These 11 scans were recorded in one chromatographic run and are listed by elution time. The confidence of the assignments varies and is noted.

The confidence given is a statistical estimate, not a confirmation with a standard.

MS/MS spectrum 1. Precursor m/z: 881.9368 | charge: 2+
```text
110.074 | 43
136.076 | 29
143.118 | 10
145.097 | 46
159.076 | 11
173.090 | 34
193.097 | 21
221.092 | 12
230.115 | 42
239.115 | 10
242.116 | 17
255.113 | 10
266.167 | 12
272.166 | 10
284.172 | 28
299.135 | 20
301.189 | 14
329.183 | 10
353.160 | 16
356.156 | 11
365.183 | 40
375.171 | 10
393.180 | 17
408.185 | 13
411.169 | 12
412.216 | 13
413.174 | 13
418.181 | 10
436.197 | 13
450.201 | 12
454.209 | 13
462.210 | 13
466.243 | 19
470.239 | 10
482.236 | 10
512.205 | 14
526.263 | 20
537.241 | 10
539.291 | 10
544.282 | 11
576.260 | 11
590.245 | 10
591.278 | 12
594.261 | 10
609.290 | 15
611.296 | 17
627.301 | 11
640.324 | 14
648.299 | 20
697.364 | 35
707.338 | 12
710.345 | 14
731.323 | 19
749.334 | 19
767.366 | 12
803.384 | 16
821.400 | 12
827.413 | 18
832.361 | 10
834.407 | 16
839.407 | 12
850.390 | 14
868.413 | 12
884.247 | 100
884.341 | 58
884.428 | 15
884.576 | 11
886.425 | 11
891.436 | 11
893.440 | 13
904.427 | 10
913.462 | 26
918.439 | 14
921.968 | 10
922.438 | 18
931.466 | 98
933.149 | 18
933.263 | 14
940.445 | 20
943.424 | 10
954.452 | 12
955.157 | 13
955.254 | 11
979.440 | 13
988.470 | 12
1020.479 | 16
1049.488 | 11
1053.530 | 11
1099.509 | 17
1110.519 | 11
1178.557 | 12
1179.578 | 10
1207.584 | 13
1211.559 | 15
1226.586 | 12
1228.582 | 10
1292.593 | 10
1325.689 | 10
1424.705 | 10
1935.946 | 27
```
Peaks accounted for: no ion series assigned
Assignment: no confident match

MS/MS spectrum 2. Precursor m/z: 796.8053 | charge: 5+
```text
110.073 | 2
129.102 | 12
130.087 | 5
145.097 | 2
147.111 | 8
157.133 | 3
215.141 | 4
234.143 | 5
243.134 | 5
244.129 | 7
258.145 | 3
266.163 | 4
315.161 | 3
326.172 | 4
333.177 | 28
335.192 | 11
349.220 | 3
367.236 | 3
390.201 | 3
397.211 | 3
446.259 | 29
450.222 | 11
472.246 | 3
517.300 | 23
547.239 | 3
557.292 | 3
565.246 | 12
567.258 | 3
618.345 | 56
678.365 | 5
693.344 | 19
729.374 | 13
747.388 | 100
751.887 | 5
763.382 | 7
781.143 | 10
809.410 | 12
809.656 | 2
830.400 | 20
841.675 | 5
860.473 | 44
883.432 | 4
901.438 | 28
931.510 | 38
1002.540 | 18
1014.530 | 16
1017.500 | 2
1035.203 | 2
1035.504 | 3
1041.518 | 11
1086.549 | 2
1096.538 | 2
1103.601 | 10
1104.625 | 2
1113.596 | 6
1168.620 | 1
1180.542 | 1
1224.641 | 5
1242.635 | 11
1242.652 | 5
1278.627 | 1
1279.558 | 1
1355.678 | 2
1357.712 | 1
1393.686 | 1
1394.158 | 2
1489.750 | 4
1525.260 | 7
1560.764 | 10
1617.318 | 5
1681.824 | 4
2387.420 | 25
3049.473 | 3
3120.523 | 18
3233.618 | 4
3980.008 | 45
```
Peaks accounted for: no ion series assigned
Assignment: no peptide assigned

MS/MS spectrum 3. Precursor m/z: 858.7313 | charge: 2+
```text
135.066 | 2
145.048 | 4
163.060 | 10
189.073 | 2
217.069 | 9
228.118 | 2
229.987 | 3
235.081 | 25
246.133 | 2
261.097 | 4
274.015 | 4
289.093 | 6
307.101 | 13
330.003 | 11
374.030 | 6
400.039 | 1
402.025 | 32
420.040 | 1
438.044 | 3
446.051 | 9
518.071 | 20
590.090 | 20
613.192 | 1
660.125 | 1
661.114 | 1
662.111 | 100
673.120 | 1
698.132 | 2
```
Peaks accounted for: no ion series assigned
Assignment: unknown

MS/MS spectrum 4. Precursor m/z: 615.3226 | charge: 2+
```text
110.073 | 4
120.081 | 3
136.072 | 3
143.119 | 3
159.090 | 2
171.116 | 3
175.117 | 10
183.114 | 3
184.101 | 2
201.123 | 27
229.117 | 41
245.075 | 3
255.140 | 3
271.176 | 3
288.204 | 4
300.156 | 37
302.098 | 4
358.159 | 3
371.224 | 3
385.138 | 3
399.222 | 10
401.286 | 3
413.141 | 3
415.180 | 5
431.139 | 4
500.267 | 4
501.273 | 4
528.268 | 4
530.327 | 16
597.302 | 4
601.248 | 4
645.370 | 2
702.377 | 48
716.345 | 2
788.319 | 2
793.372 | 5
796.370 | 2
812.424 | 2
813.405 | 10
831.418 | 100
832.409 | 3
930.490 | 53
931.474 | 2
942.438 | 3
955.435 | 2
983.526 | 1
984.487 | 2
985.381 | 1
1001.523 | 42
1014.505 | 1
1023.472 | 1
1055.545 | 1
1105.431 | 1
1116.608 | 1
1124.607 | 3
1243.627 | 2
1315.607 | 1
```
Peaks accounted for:
930.490 y8
1001.523 y9
229.117 b2
300.156 b3
201.123 a2
530.327 y4
175.117 y1
501.273 y9(2+)
288.204 y2
401.286 y3
271.176 y2-17
942.438 b9
984.487 y9-17
812.424 y7-17
983.526 y9-18
1055.545 b10
Assignment: DLATQGNEIIR
Match confidence: about even

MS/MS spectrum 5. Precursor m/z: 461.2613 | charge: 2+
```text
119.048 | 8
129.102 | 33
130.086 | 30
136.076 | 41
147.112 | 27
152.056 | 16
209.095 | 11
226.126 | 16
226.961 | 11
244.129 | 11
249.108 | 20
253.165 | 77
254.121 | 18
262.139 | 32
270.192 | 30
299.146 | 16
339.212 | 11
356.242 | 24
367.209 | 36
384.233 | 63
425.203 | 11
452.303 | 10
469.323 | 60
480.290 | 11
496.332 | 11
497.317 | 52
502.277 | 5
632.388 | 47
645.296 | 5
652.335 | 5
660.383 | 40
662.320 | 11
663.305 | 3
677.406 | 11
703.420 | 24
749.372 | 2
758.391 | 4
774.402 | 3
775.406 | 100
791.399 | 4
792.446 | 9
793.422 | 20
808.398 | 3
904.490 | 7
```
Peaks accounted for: no ion series assigned
Assignment: no reliable match

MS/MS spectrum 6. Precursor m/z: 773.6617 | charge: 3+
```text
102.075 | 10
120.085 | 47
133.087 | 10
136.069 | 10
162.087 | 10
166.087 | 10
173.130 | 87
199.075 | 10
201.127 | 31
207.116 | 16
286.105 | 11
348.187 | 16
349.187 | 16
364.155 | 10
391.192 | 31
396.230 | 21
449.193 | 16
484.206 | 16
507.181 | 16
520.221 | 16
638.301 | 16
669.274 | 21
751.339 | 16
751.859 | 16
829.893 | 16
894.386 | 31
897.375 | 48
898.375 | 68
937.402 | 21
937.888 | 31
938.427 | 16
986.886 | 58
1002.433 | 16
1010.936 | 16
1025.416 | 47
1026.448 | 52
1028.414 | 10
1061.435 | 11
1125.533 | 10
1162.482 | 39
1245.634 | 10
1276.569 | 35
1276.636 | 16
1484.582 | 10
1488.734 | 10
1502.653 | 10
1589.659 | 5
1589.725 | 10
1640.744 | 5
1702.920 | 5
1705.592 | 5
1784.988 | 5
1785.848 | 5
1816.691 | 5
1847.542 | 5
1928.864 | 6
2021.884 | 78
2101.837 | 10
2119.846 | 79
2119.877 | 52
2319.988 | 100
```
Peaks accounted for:
173.130 a2
898.375 b16-18(2+)
897.375 y7
1025.416 y9
1162.482 y10
201.127 b2
391.192 y3
669.274 y5
937.402 y17-98(2+)
348.187 b3
449.193 y7(2+)
507.181 S(ph)PEL internal
638.301 y11(2+)
751.339 y13(2+)
1010.936 y18-98(2+)
2101.837 y18-17
Assignment: TVFSESS(ph)PELHGAPMYDSER
Match confidence: about even
Alternatives: TVFSES(ph)SPELHGAPMYDSER (less likely); TVFS(ph)ESSPELHGAPMYDSER (less likely)
Positional isomers that this scan does not fully resolve.

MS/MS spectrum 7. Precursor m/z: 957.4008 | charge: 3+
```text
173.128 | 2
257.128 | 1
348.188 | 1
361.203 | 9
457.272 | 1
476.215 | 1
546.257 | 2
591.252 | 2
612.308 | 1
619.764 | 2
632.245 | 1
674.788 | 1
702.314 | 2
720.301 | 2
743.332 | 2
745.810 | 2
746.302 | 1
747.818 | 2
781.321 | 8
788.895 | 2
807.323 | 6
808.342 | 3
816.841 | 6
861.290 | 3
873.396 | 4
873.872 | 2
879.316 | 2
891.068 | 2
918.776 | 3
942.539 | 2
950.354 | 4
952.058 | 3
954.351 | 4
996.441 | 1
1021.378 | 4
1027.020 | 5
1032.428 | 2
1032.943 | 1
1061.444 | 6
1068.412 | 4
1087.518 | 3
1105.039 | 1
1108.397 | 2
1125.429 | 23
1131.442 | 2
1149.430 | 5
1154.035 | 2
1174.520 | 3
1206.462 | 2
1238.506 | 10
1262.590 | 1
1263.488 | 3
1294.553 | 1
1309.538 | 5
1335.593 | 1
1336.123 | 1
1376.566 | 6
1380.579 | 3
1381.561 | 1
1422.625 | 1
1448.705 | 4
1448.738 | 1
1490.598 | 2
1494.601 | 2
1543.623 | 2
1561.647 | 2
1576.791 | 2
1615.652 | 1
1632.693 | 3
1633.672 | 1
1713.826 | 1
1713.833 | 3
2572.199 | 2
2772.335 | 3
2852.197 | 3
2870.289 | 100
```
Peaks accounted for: no ion series assigned
Assignment: none found

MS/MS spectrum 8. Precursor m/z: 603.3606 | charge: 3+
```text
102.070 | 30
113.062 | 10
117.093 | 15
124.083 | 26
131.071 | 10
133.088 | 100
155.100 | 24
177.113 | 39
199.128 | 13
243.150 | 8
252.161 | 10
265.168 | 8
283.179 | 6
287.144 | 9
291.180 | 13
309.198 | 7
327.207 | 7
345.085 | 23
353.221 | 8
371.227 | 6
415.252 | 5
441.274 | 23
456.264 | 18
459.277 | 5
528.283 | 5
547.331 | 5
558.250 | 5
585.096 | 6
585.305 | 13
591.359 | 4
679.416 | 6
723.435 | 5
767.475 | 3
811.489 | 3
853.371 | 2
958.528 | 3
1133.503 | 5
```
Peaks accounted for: no ion series assigned
Assignment: no peptide assigned

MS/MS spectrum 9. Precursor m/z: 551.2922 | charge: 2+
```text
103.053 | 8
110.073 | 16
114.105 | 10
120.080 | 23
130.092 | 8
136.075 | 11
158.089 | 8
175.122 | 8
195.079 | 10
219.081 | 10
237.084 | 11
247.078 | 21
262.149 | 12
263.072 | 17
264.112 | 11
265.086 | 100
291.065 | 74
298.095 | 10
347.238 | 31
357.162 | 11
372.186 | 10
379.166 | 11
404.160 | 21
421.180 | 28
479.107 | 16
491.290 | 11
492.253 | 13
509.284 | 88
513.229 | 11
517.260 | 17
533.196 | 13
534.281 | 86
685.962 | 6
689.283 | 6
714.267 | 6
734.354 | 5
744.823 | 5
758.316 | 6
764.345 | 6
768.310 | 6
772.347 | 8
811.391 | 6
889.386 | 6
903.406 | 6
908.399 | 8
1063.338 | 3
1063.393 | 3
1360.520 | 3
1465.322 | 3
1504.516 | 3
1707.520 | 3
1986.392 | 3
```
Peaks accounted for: no ion series assigned
Assignment: none found

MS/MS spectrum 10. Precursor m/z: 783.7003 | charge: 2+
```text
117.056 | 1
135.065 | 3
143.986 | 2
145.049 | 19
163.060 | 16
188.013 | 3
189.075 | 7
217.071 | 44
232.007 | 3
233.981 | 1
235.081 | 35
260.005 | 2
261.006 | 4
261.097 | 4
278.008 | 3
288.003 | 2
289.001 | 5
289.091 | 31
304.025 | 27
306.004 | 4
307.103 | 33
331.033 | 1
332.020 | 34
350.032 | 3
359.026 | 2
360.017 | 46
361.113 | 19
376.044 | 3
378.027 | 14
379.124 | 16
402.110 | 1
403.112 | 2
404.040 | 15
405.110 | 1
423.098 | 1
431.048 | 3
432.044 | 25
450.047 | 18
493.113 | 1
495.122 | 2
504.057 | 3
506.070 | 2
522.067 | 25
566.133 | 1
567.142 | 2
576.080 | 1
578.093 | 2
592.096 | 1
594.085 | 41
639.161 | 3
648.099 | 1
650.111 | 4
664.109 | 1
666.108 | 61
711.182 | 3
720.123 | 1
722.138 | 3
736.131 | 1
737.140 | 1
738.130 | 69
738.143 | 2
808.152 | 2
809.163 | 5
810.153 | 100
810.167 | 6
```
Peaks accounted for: no ion series assigned
Assignment: none found

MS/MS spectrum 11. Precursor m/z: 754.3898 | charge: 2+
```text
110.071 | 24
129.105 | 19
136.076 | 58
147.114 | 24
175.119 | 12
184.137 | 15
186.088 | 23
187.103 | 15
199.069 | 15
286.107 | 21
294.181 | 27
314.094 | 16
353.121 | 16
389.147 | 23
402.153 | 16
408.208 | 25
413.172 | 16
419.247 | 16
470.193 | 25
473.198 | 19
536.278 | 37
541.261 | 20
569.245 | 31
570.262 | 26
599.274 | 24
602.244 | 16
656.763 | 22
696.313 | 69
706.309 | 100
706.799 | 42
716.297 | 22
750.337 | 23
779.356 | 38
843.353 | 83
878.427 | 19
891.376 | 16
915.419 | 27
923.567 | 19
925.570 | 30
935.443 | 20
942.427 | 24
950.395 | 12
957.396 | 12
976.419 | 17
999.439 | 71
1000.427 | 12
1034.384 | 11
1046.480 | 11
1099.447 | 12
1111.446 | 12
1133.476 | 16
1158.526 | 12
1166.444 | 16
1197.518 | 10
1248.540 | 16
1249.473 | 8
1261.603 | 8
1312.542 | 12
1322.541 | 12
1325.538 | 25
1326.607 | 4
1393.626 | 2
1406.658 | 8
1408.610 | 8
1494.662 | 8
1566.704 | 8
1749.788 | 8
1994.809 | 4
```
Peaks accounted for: no ion series assigned
Assignment: no peptide assigned

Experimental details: Embryos from imbibed half-grains were extracted in 8 M urea, digested with Lys-C and trypsin, and SDB-XC desalted. Phosphopeptides were enriched by HAMMOC titania tips and analysed by LC-MS/MS on a TripleTOF 5600. Digestion protease: trypsin. Data were collected on TripleTOF 5600.